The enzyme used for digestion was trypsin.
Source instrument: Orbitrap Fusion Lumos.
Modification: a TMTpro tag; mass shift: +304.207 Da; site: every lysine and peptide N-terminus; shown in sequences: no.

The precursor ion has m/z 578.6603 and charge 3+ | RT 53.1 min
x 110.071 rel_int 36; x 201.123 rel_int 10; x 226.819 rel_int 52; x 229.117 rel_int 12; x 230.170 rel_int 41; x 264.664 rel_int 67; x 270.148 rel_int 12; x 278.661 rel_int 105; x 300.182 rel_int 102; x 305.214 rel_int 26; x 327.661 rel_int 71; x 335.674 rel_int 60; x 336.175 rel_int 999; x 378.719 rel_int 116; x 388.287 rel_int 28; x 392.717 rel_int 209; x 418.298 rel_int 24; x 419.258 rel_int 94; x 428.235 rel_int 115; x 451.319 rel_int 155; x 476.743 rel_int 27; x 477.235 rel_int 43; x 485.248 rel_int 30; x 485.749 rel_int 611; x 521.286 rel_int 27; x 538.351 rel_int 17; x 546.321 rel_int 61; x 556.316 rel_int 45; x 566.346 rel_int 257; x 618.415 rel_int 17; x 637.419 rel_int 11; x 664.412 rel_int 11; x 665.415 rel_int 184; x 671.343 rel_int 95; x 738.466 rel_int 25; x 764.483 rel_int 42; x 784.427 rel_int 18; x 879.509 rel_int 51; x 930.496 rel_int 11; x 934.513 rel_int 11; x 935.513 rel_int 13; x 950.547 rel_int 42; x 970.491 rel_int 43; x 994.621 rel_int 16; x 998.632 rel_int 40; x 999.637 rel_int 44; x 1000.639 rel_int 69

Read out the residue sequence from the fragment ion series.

Converting the precursor at m/z 578.6603 (3+) to neutral mass gives 1732.959 Da.

From the C-terminus, the y series, with water plus one proton (19.018) as its origin:
y1 451.319: +432.301 = K(+304.21)
y2 566.346: +115.027 = D
y3 665.415: +99.069 = V
y4 764.483: +99.068 = V
y5 879.509: +115.026 = D
y6 950.547: +71.038 = A
Subtract the last y ion from the whole peptide (MH+): 783.42 = a gap, not read here

b-ion series, N-terminus onward, starting at 1.007 (a proton):
b1 419.258: +418.251 = N with the terminal +304.21
b2 556.316: +137.058 = H
b3 671.343: +115.027 = D
b4 784.427: +113.084 = L/I
b? 970.491: +186.064 = tentatively W, or A + D, or E + G, order unknown

The match is the peptide NHDIADVVDK. Its calculated mass is 1732.960 Da. Note that the steps do not separate L from I.

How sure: 0.99
Assignments: y1 +K 451.32, y2 +D 566.35, y3 +V 665.42, y4 +V 764.48, y5 +D 879.51, y6 +A 950.55, b1 +N 419.26, b2 +H 556.32, b2 2+ 278.66, b3 +D 671.34, b3 2+ 336.18, b4 +I 784.43, b4 2+ 392.72, b5 2+ +A 428.24, b6 +D 970.49, b6 2+ 485.75, b2-NH3 2+ 270.15, b3-NH3 2+ 327.66, b6-H2O 2+ 476.74, b6-NH3 2+ 477.24, internal DI-CO 201.12, internal DI 229.12, imm. H 110.07, whole tag 305.21